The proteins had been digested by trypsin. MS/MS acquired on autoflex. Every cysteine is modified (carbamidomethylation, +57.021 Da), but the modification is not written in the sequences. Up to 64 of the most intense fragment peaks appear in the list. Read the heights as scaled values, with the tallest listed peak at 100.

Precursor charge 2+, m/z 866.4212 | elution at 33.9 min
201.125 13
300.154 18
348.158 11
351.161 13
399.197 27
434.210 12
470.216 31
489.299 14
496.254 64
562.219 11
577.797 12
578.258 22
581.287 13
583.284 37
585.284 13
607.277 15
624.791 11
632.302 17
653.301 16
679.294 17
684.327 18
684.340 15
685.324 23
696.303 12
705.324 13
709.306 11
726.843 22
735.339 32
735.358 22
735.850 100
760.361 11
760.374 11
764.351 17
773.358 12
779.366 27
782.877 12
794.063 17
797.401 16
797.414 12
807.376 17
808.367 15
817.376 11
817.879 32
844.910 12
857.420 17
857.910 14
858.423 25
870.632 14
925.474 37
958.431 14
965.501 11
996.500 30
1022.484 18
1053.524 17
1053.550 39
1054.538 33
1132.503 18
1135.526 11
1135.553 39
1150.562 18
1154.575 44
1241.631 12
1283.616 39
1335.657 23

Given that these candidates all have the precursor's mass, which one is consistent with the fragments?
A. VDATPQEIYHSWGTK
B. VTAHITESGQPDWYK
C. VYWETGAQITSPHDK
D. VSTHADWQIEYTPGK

Candidate C.

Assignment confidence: firm
Explained peaks: 399.197 (y3), 496.254 (y4), 577.797 (y11 2+), 578.258 (b4), 583.284 (y5), 684.327 (y6), 726.843 (b13-H2O 2+), 735.358 (y13 2+), 735.850 (b13 2+), 779.366 (a7), 797.414 (y7), 807.376 (b7), 808.367 (y14-NH3 2+), 857.420 (parent-H2O 2+), 857.910 (parent-NH3 2+), 925.474 (y8), 996.500 (y9), 1053.524 (y10), 1154.575 (y11), 1283.616 (y12)